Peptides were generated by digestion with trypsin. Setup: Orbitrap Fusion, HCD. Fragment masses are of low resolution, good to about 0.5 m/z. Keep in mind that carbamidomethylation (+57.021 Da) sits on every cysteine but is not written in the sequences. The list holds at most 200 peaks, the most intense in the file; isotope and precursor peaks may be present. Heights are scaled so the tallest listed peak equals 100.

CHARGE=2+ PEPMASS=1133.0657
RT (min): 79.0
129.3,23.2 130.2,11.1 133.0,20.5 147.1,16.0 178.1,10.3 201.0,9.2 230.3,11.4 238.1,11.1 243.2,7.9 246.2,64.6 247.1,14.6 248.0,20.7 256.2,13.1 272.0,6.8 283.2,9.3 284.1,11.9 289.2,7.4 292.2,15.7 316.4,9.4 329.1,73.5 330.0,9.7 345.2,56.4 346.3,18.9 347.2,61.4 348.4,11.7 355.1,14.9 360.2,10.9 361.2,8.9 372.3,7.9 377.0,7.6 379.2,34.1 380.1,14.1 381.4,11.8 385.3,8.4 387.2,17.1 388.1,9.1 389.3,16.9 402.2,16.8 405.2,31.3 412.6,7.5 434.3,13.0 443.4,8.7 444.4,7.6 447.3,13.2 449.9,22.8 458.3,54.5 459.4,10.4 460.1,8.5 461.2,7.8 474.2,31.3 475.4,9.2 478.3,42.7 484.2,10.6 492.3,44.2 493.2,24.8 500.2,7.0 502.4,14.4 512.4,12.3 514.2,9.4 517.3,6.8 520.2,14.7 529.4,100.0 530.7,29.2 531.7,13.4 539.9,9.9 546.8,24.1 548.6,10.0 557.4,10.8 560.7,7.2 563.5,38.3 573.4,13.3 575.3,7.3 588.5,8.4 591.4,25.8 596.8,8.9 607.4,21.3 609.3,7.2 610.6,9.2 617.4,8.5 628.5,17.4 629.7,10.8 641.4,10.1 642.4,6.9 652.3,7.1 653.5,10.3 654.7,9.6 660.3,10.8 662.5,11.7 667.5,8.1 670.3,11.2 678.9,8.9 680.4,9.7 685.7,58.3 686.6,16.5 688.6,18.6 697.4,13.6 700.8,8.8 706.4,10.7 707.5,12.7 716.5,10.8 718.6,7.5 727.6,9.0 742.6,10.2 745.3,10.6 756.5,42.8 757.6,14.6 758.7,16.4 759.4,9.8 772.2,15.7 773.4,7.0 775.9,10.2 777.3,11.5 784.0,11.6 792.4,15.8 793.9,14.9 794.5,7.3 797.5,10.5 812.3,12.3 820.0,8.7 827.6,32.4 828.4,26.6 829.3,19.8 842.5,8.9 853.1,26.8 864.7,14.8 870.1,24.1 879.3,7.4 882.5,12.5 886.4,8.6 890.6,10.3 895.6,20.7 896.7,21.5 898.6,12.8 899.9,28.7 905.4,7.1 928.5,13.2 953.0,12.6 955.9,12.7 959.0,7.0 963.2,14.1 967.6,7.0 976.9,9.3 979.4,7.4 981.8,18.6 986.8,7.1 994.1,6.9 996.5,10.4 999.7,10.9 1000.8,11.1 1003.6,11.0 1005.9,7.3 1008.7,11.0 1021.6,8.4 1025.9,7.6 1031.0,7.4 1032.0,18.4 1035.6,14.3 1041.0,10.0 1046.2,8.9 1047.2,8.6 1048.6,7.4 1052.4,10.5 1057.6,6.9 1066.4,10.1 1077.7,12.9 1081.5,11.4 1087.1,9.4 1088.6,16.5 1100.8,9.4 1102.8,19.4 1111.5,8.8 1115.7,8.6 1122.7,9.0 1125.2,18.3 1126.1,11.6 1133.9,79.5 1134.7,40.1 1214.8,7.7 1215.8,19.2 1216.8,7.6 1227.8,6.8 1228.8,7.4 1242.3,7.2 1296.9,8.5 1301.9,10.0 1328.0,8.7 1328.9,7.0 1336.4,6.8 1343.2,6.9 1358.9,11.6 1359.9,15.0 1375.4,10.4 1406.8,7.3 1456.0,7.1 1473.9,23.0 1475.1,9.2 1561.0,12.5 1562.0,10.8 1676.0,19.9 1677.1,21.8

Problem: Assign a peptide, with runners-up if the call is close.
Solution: VSCMLDSNGSNTTAAAGVALVVK
Probability correct: 0.99
Alternative assignments: none close

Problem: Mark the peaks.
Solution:
147.1: y1+
246.2: y2+
329.1: b3-H2O+
345.2: y3+
347.2: b3+
458.3: y4+
459.4: y4+ 13C
478.3: b4+
529.4: y5+
573.4: b5-H2O+
591.4: b5+
628.5: y6+
667.5: y7-H2O+
685.7: y7+
686.6: y7+ 13C
706.4: b6+
756.5: y8+
757.6: y8+ 13C
827.6: y9+
879.3: a8+
898.6: y10+
999.7: y11+
1100.8: y12+
1214.8: y13+
1301.9: y14+
1358.9: y15+

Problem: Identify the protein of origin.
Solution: Methylenetetrahydrofolate dehydrogenase (mtdA, A0A1P8QVR4), residues 90 to 112 (other genes whose proteins hold it: 1).

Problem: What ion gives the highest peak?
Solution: The ion y5+ accounts for m/z 529.4: the last 5 residues (ALVVK), charge 1+.

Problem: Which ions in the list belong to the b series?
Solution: b3, b4, b5 and b6.

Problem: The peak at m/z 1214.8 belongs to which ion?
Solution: m/z: 1214.8 | Ion: y13+ | Description: the last 13 residues (NTTAAAGVALVVK), charge 1+